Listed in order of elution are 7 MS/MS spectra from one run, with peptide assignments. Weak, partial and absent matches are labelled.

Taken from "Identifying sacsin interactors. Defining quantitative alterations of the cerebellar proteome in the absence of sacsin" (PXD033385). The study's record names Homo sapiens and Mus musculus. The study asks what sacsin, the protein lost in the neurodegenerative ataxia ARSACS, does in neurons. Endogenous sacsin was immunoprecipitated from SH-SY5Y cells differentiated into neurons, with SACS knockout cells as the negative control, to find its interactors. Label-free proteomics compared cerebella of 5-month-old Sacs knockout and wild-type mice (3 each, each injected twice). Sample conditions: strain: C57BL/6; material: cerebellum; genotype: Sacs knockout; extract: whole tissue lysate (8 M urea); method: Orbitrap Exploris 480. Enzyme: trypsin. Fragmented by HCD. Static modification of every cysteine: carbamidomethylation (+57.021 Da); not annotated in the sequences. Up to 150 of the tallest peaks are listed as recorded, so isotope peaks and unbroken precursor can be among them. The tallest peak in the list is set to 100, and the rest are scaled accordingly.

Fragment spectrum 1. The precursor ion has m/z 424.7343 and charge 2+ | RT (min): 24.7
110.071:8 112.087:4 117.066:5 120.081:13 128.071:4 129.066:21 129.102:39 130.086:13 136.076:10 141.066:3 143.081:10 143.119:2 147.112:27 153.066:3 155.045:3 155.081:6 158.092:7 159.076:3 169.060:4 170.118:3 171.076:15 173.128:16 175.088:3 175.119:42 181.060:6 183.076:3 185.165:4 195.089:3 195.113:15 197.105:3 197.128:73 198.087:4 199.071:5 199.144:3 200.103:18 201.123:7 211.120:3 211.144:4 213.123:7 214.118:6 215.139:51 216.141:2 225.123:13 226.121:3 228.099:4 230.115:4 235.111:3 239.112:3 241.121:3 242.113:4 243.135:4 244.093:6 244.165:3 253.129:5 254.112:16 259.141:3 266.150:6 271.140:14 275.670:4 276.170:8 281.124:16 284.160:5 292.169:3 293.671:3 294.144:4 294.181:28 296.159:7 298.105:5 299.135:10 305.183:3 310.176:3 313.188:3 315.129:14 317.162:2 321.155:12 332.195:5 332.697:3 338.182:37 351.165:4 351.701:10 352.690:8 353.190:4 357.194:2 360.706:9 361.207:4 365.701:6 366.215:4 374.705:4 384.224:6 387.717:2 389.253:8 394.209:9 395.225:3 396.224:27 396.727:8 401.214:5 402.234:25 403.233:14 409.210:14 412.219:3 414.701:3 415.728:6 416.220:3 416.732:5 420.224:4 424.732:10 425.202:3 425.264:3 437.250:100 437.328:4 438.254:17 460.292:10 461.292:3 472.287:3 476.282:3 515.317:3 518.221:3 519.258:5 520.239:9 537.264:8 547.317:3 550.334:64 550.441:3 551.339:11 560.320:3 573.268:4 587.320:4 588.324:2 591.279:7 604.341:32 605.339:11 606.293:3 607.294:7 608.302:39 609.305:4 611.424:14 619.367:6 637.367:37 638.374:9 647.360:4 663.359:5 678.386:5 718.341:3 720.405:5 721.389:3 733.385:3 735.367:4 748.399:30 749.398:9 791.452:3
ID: GAT(-h2o)SIVYR, very likely, 85%
Modified residues: dehydration on T3 | Mass error: -1.4 ppm | Stretches of unproven order: none
Fragment ions: 175.119 = y1 +R | 338.182 = y2 +Y | 437.250 = y3 +V | 550.334 = y4 +I | 275.670 = y4^2 | 637.367 = y5 +S | 720.405 = y6 +T(-h2o) | 360.706 = y6^2 | 396.224 = y7^2 +A | 129.066 = b2 +GA | 299.135 = b4 +T(-h2o)S | 412.219 = b5 +I | 158.092 = y1-17 | 321.155 = y2-17 | 420.224 = y3-17 | 351.701 = y6-18^2 | 281.124 = b4-18 | 394.209 = b5-18 | 271.140 = a4 | 384.224 = a5 | 415.728 = p-18^2 | 416.220 = p-17^2 | 424.732 = p^2 | 242.113 = int(AT(-h2o)S) | 266.150 = int(T(-h2o)SI-18) | 284.160 = int(T(-h2o)SI) | 112.087 = imm(R-17) | 136.076 = imm(Y) | 361.207 = y6^2 13C | 396.727 = y7^2 13C | 438.254 = y3 13C | 551.339 = y4 13C | 638.374 = y5 13C

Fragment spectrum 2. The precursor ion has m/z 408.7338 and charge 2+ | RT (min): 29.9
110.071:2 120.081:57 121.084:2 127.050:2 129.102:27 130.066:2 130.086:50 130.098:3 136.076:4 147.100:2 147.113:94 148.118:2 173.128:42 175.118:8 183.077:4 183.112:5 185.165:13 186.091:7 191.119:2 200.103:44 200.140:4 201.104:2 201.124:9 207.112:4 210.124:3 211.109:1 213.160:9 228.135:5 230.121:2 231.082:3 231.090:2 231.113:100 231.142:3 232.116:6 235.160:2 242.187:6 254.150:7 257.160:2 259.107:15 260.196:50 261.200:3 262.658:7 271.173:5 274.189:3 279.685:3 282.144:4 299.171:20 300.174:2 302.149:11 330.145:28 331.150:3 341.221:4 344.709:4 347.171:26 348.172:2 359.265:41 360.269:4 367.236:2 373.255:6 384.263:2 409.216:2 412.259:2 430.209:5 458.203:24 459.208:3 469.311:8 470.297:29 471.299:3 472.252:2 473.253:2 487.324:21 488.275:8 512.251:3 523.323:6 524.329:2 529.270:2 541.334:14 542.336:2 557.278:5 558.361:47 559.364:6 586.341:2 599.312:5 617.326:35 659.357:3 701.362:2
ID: (pyro)-EFAQVIK, likely, 75%
Fragment ions: 147.113 = y1 +K | 260.196 = y2 +I | 359.265 = y3 +V | 487.324 = y4 +Q | 558.361 = y5 +A | 279.685 = y5^2 | 259.107 = b2 +(pyro)-EF | 330.145 = b3 +A | 458.203 = b4 +Q | 557.278 = b5 +V | 129.102 = y1-18 | 130.086 = y1-17 | 242.187 = y2-18 | 469.311 = y4-18 | 470.297 = y4-17 | 541.334 = y5-17 | 271.173 = y5-17^2 | 344.709 = y6-17^2 | 231.113 = a2 | 302.149 = a3 | 430.209 = a4 | 185.165 = int(VI-28) | 200.103 = int(AQ) | 200.140 = int(QV-28) | 213.160 = int(VI) | 228.135 = int(QV) | 299.171 = int(AQV) | 341.221 = int(QVI) | 347.171 = int(FAQ) | 120.081 = imm(F) | 121.084 = imm(F) 13C | 148.118 = y1 13C | 201.104 = int(AQ) 13C | 232.116 = a2 13C | 261.200 = y2 13C | 300.174 = int(AQV) 13C | 331.150 = b3 13C | 348.172 = int(FAQ) 13C | 360.269 = y3 13C | 459.208 = b4 13C | 471.299 = y4-17 13C | 542.336 = y5-17 13C | 559.364 = y5 13C

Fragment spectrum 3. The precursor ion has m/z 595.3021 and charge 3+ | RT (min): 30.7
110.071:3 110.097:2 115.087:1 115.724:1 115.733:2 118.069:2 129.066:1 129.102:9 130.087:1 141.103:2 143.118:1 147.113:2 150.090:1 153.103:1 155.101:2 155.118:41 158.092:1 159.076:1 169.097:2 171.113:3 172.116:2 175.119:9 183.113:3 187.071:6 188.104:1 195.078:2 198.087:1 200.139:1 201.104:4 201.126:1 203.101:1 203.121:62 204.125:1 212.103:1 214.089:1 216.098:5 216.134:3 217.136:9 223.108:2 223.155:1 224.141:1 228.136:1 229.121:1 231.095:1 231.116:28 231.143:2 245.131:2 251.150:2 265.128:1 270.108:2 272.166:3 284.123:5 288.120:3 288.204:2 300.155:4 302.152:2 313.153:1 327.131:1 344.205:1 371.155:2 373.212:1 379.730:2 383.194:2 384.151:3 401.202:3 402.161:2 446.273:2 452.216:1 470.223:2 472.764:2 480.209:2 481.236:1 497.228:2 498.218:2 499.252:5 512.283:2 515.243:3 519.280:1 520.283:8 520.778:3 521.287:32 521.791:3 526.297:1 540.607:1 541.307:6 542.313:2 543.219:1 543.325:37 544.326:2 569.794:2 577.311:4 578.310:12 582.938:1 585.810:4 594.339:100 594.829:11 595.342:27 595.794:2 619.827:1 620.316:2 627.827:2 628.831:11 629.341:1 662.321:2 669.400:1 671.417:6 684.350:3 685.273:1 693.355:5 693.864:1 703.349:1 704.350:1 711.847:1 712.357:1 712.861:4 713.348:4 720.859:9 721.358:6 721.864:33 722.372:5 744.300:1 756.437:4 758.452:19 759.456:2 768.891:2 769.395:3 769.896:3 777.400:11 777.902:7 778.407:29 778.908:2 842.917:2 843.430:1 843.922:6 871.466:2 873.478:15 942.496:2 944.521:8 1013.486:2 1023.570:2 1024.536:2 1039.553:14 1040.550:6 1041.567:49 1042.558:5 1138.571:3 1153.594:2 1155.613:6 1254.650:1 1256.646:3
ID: unknown

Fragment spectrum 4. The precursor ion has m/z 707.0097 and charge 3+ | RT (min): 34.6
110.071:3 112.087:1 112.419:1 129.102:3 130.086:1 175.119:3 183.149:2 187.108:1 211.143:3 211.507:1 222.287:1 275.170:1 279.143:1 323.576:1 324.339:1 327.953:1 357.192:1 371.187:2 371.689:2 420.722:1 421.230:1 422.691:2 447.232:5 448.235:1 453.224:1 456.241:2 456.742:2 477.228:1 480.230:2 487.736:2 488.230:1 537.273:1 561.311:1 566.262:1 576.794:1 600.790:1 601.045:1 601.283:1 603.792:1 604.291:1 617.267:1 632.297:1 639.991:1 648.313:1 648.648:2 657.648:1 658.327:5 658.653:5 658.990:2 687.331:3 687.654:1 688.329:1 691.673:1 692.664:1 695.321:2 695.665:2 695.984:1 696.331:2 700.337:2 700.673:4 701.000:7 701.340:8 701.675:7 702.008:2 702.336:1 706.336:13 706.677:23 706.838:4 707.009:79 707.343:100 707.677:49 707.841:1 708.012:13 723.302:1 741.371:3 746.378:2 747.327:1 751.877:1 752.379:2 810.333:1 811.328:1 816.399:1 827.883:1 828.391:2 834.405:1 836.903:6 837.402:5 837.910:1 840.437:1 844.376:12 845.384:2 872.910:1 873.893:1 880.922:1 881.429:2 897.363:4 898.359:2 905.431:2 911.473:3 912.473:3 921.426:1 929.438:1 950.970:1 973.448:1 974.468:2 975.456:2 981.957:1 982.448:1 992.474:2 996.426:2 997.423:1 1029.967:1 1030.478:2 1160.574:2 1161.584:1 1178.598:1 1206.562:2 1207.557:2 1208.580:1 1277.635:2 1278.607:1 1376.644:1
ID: W(ox)REEQTERLEALDANSR, likely, 75%
Fragment ions: 175.119 = y1 +R | 447.232 = y4 +ANS | 746.378 = y7 +ALD | 751.877 = y13^2 | 816.399 = y14^2 +E | 880.922 = y15^2 +E | 488.230 = b3 +W(ox)RE | 617.267 = b4 +E | 566.262 = b8^2 | 687.331 = b10^2 +LE | 836.903 = b13^2 +ALD | 929.438 = b15^2 +AN | 827.883 = b13-18^2 | 828.391 = b13-17^2 | 701.000 = p-18^3 | 707.009 = p^3 | 112.087 = imm(R-17) | 448.235 = y4 13C | 701.340 = p-18^3 13C | 701.675 = p-18^3 13C2 | 702.008 = p-18^3 13C3 | 707.343 = p^3 13C | 707.677 = p^3 13C2 | 708.012 = p^3 13C3 | 837.402 = b13^2 13C | 837.910 = b13^2 13C2

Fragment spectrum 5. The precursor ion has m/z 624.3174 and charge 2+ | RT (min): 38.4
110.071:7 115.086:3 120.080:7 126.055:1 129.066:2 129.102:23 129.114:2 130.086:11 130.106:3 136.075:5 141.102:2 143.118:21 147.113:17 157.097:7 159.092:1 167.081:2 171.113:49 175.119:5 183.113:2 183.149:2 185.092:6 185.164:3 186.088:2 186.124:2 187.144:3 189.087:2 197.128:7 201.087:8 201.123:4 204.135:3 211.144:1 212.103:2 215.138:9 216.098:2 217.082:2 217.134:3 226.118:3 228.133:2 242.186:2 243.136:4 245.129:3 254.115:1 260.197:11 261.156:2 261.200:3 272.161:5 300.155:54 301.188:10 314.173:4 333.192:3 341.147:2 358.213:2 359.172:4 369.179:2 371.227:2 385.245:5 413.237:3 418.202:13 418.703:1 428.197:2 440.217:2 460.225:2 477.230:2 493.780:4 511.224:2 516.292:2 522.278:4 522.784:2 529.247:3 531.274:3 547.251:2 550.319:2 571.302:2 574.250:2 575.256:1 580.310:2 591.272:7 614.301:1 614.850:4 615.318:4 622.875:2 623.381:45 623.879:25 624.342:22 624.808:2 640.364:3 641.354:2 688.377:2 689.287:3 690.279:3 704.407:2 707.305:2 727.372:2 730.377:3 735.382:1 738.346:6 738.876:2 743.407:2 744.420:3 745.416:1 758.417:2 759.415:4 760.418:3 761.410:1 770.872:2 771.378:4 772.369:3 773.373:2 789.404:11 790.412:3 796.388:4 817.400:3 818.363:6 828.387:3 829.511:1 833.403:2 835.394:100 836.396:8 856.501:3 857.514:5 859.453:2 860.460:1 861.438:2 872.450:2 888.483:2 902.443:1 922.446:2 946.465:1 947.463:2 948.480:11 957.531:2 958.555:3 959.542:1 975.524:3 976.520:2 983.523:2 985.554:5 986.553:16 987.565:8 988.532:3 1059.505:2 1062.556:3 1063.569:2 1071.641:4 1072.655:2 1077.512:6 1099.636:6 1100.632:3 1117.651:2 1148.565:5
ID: VAEIPFNS(fo)TNK, likely, 65%; or VAEIPFNST(fo)NK, long shot, 25%
The fragments leave the site open.
Fragment ions for the leading candidate: 147.113 = y1 +K | 261.156 = y2 +N | 477.230 = y4 +S(fo)T | 591.272 = y5 +N | 738.346 = y6 +F | 835.394 = y7 +P | 418.202 = y7^2 | 948.480 = y8 +I | 1077.512 = y9 +E | 1148.565 = y10 +A | 171.113 = b2 +VA | 300.155 = b3 +E | 413.237 = b4 +I | 129.102 = y1-18 | 130.086 = y1-17 | 574.250 = y5-17 | 818.363 = y7-17 | 1059.505 = y9-18 | 143.118 = a2 | 272.161 = a3 | 385.245 = a4 | 615.318 = p-18^2 | 183.149 = int(IP-28) | 189.087 = int(S(fo)T-28) | 201.087 = int(AE) | 211.144 = int(IP) | 215.138 = int(EI-28) | 216.098 = int(TN) | 217.082 = int(S(fo)T) | 217.134 = int(PF-28) | 243.136 = int(EI) | 245.129 = int(PF) | 314.173 = int(AEI) | 358.213 = int(IPF) | 359.172 = int(PFN) | 689.287 = int(PFNS(fo)TN) | 120.080 = imm(F) | 130.106 = y1-18 13C | 418.703 = y7^2 13C | 836.396 = y7 13C

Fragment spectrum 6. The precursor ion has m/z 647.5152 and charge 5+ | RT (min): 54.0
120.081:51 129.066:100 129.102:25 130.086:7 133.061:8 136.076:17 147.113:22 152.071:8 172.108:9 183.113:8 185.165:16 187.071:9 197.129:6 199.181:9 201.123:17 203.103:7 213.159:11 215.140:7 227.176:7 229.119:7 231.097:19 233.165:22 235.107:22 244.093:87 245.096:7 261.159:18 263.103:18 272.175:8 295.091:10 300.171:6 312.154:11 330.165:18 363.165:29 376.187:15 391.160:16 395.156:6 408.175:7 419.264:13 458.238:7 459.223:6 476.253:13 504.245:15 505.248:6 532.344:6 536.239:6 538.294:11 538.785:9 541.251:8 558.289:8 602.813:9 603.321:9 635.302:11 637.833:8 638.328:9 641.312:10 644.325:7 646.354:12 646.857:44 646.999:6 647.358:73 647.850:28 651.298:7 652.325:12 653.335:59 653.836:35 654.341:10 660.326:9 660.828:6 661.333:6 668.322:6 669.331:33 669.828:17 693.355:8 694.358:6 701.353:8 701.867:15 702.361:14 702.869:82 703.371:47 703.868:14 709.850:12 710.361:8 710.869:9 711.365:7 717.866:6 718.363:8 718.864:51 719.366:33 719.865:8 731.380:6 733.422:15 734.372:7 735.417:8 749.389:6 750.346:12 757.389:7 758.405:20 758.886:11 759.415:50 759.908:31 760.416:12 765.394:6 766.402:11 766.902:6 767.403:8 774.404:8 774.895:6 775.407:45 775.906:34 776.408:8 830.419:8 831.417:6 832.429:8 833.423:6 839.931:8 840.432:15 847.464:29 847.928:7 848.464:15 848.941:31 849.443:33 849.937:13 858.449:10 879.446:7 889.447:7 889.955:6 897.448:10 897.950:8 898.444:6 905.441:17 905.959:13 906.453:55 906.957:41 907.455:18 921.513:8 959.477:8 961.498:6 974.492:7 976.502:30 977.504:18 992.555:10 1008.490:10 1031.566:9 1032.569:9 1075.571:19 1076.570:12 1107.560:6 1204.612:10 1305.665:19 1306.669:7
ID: FLEN(deam)CQARPPPAGTRGSSTEDGPGVPPPSPR selected as M+1, long shot, 25%; or FLENCQ(deam)ARPPPAGTRGSSTEDGPGVPPPSPR selected as M+1, long shot, 10%; or FLENCQARPPPAGTRGSSTEDGPGVPPPSPR selected as M+2, long shot, 5%
Either deamidation, or the instrument picked a heavier isotope.
Fragment ions for the leading candidate: 272.175 = y2 +PR | 1075.571 = y11 | 538.294 = y11^2 | 1204.612 = y12 +E | 602.813 = y12^2 | 1305.665 = y13 +T | 653.335 = y13^2 | 897.448 = y18^2 | 961.498 = y20^2 +AG | 261.159 = b2 +FL | 848.941 = b15^2 | 644.325 = y13-18^2 | 839.931 = b15-18^2 | 233.165 = a2 | 120.081 = imm(F) | 653.836 = y13^2 13C | 654.341 = y13^2 13C2 | 840.432 = b15-18^2 13C | 849.443 = b15^2 13C | 849.937 = b15^2 13C2 | 897.950 = y18^2 13C | 1076.570 = y11 13C | 1306.669 = y13 13C

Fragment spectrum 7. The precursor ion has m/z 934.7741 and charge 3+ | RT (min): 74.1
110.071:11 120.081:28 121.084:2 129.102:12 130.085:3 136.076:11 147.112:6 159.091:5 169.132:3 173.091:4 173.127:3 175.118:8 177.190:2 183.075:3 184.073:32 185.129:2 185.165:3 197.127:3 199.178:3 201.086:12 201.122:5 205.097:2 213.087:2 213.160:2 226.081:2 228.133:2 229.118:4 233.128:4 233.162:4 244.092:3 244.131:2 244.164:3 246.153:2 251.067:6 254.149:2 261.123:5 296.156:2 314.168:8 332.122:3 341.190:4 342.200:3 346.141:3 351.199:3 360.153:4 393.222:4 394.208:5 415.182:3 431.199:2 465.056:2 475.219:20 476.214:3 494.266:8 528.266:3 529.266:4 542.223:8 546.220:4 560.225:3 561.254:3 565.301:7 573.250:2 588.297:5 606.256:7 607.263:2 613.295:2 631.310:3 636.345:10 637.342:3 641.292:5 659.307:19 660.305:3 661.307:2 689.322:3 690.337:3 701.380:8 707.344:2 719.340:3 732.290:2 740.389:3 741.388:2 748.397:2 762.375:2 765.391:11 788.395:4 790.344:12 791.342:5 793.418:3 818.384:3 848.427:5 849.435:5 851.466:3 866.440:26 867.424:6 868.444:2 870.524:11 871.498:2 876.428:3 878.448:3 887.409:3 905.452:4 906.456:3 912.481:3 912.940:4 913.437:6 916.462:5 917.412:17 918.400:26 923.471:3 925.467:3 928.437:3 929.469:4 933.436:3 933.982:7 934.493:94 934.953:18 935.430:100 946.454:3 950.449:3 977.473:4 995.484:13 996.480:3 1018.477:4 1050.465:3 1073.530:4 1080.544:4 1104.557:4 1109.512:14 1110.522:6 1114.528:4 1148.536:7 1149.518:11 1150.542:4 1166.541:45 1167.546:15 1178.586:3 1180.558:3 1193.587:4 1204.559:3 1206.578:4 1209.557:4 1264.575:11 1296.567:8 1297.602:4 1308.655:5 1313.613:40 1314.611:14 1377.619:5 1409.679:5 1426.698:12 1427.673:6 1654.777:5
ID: no confident match